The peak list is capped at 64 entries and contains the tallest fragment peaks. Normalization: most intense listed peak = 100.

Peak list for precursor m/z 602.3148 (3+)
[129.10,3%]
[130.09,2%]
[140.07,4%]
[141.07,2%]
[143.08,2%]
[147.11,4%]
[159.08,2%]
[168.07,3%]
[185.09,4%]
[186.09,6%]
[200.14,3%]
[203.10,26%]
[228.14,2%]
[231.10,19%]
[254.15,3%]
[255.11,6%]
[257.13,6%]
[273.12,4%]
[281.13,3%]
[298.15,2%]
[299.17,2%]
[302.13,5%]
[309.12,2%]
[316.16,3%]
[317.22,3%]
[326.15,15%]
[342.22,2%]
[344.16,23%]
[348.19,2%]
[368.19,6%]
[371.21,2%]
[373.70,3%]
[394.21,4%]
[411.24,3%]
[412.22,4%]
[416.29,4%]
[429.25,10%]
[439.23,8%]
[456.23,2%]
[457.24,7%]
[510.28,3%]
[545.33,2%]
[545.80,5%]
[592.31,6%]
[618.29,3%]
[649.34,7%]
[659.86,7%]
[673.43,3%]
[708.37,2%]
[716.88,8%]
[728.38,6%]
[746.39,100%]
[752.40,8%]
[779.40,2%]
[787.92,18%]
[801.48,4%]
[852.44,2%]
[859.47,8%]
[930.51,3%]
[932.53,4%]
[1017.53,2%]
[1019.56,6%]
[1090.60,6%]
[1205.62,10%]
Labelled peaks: 203.10 a2; 231.10 b2; 787.92 y15^2+; 1205.62 y11; 716.88 y13^2+; 752.40 y14^2+; 659.86 y12^2+; 257.13 AAN internal; 1019.56 y9; 1090.60 y10; 302.13 b3; 545.80 y10^2+; 932.53 y8; 147.11 y1; 801.48 y7; 416.29 y4; 317.22 y3; 129.10 y1-H2O; 510.28 y9^2+; 673.43 y6; 545.33 y5; 779.40 y15-NH3^2+; 708.37 y13-NH3^2+; 852.44 y16^2+; 299.17 ANL internal; 130.09 y1-NH3
Leading candidate: TEAANLDASMQKEVGIK [almost certain, 99%]
Molecular formula: C75H129N21O28S | Precursor error: +10.5 ppm | Protein match: Zinc resistance-associated protein homolog (DVU_3384, Q725P0) | Protein positions: 111-127 | Measured neutral mass: 1803.923 Da
Probable second peptide in the scan: GGASAIPGPFGSGK, charge 2, m/z 601.81; its peaks: 186.09 b3; 273.12 b4; 344.16 b5; 348.19 y4; 457.24 b6; 592.31 y6; 649.34 y7; 746.39 y8; 859.47 y9; 930.51 y10

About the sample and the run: Species listed for the study: Nitratidesulfovibrio vulgaris str. Hildenborough and Methanococcus maripaludis S2. Sample details: material: whole cells; medium: CCMA medium, anaerobic, 37 °C; time: stationary phase. The proteins had been digested by trypsin. Run on Orbitrap Exploris 480, fragmented with HCD.